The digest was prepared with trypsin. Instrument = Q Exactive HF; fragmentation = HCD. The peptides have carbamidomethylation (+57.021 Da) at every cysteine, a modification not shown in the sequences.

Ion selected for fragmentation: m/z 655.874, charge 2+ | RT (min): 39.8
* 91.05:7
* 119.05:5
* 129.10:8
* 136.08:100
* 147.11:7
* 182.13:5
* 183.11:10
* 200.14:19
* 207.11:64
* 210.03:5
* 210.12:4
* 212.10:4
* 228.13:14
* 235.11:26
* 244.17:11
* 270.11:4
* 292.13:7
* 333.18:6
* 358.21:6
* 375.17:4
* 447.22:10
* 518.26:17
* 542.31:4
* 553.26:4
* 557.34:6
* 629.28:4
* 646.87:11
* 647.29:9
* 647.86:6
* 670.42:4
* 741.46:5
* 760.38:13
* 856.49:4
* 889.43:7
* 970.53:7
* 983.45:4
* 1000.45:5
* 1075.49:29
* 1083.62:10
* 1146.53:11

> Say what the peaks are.
147.11: y1 +K
244.17: y2 +P
358.21: y3 +N
557.34: y5 +AK
670.42: y6 +L
741.46: y7 +A
856.49: y8 +D
970.53: y9 +N
1083.62: y10 +L
542.31: y10^2
228.13: b2 +QV
129.10: y1-H2O
210.12: b2-H2O
553.26: b5-NH3
200.14: a2
646.87: precursor-H2O^2

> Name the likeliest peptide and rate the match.
QVLNDALAKNPK
Est. probability: 99%
Other candidates: none found